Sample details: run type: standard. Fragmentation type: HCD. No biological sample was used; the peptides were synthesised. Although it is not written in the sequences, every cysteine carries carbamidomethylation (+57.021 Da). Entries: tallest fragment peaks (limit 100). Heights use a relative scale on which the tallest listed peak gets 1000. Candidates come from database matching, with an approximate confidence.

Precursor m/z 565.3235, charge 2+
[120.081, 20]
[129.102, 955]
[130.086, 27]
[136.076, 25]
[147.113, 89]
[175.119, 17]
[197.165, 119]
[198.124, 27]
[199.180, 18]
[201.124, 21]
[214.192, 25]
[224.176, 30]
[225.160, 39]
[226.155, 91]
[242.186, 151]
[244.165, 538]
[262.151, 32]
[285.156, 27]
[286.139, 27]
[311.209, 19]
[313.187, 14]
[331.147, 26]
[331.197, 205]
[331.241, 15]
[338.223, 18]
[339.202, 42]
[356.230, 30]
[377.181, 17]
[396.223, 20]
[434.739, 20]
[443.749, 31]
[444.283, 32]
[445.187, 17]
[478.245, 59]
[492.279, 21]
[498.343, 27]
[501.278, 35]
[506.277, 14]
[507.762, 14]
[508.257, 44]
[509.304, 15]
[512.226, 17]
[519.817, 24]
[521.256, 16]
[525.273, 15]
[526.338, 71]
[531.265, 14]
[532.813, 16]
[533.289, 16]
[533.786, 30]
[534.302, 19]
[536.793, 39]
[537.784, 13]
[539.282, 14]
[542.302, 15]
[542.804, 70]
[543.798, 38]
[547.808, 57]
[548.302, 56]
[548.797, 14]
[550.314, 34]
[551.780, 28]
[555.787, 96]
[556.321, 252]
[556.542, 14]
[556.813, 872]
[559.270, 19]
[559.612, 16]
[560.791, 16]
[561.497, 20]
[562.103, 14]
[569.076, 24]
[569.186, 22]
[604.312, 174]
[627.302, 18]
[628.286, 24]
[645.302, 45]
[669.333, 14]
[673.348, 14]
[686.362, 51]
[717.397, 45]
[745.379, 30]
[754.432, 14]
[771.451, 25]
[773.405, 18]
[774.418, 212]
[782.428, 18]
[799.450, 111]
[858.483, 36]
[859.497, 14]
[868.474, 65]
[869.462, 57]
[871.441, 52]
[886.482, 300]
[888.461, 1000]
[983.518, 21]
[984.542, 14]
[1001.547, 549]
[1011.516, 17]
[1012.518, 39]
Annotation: 147.113 is y1 +K, 244.165 is y2 +P, 331.197 is y3 +S, 444.283 is y4 +I, 604.312 is y5 +C, 717.397 is y6 +I, 774.418 is y7 +G, 888.461 is y8 +N, 1001.547 is y9 +I, 501.278 is y9²⁺, 242.186 is b2 +KI, 356.230 is b3 +N, 526.338 is b5 +GI, 686.362 is b6 +C, 799.450 is b7 +I, 886.482 is b8 +S, 443.749 is b8²⁺, 129.102 is y1-H2O, 130.086 is y1-NH3, 226.155 is y2-H2O, 313.187 is y3-H2O, 871.441 is y8-NH3, 224.176 is b2-H2O, 225.160 is b2-NH3, 338.223 is b3-H2O, 339.202 is b3-NH3, 396.223 is b4-NH3, 509.304 is b5-NH3, 669.333 is b6-NH3, 782.428 is b7-NH3, 868.474 is b8-H2O, 869.462 is b8-NH3, 434.739 is b8-H2O²⁺, 214.192 is a2, 498.343 is a5, 771.451 is a7, 858.483 is a8, 556.321 is precursor-H2O²⁺, 556.813 is precursor-NH3²⁺, 201.124 is int. IS, 285.156 is int. ING, 445.187 is int. NGIC
Candidate: KINGICISPK - 99%
PTMs: only the fixed ones
Mass error: -0.1 ppm
Matched intensity: 80%
Bond coverage: 9 of 9
Measured neutral mass: 1128.632 Da